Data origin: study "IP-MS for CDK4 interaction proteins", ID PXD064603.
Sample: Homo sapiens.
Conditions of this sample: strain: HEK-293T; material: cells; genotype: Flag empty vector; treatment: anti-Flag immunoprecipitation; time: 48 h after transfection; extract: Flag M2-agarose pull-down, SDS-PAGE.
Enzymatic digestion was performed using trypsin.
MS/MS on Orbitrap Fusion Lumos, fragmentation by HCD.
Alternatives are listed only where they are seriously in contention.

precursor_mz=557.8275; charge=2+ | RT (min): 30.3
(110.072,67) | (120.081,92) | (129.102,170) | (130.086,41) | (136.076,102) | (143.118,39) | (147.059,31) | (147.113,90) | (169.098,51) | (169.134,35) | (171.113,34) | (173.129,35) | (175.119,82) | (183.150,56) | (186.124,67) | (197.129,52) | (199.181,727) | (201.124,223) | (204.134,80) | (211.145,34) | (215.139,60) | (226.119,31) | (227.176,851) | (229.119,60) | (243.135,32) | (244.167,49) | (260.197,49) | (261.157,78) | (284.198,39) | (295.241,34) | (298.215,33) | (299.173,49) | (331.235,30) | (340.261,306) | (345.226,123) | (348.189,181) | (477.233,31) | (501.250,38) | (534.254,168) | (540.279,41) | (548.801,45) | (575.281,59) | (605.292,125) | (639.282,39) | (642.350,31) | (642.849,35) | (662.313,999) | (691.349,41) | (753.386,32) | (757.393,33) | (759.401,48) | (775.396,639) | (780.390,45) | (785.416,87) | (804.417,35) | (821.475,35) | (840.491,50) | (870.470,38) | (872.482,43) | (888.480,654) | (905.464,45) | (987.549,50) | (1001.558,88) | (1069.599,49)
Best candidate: no confident match
Neutral mass: 1113.640 Da